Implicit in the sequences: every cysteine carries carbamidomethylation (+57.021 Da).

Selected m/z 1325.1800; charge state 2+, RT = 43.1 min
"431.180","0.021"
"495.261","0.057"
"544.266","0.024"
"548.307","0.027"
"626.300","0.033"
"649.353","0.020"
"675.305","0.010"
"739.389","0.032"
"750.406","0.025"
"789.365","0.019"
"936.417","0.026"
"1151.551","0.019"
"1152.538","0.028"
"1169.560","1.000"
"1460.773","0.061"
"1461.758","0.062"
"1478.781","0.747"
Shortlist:
1. MSRPVELSDRETLLNSATTSLNSK (about even)
Neutral mass: 2648.345 Da
What each peak is:
y5: 548.307
y6: 649.353
y7: 750.406
y14-H2O: 1460.773
y14-NH3: 1461.758
y14: 1478.781

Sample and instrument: Taxonomy: Homo sapiens. Fragmentation type: HCD.